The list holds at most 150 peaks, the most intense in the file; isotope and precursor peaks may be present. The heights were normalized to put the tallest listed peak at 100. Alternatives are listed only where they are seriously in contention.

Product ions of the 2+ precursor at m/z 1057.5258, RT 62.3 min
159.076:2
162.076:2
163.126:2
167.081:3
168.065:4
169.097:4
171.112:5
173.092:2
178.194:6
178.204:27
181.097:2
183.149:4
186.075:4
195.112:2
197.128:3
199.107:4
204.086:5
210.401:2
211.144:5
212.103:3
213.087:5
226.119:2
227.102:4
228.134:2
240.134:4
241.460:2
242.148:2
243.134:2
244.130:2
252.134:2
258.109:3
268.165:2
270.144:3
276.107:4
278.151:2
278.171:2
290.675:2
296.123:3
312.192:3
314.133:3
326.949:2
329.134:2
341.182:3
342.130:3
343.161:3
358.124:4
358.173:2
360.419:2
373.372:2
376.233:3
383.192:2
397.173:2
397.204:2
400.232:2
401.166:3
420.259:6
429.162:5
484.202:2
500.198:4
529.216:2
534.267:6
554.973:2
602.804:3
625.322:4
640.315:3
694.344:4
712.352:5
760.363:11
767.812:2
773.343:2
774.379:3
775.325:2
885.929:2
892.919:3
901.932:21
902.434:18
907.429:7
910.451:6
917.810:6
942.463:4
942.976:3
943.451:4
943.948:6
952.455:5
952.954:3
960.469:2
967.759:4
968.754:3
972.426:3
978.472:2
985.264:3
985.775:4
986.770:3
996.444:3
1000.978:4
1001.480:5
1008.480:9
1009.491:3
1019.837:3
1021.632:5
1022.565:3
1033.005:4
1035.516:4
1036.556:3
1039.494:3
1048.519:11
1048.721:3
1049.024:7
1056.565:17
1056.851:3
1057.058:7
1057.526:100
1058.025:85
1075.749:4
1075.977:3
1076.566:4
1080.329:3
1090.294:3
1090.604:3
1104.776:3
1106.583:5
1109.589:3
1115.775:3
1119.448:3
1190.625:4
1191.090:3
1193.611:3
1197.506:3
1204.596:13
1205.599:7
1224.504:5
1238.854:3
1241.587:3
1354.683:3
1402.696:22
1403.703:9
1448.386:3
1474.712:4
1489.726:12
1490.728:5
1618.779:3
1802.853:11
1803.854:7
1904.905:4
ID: LPTPSESPTPVTFPEFRPD, probability 99%
Modified residues: none; Error: +0.1 ppm; Explained intensity: 59%; Cleavages seen: 11 of 18; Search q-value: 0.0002; Source protein: Uncharacterized protein (LOC112275091, A0A2K1IN77); Protein's organism: Physcomitrium patens; Observed mass: 2113.037 Da; Residues whose order the peaks leave open: P4-S5, P8-T9, P10-V11, P14-E15, F16-D19
Annotated peaks: 171.112 (PT-28 internal), 181.097 (PT-18 internal), 183.149 (a2), 197.128 (PV internal), 199.107 (PT internal), 211.144 (b2), 213.087 (y2-18), 227.102 (PE internal), 296.123 (PSE-18 internal), 312.192 (b3), 314.133 (PSE internal), 383.192 (PTPS internal), 401.166 (PSES internal), 534.267 (y4), 602.804 (y10^2), 625.322 (b6), 694.344 (b7-18), 712.352 (b7), 760.363 (y6), 892.919 (y16-18^2), 901.932 (y16^2), 902.434 (y16^2 iso1), 907.429 (y7), 910.451 (b9), 943.451 (y17-18^2), 943.948 (y17-18^2 iso1), 952.455 (y17^2), 952.954 (y17^2 iso1), 1000.978 (y18^2), 1001.480 (y18^2 iso1), 1008.480 (y8), 1009.491 (y8 iso1), 1048.519 (prec-18^2), 1049.024 (prec-18^2 iso1), 1057.526 (prec^2), 1058.025 (prec^2 iso1), 1106.583 (b11), 1204.596 (y10), 1205.599 (y10 iso1), 1354.683 (b13), 1402.696 (y12), 1403.703 (y12 iso1), 1489.726 (y13), 1490.728 (y13 iso1), 1618.779 (y14), 1802.853 (y16), 1803.854 (y16 iso1)

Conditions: The specimen is from Physcomitrium patens. The samples were not digested with a protease. The measurements used Q Exactive HF as the mass spectrometer and HCD for fragmentation.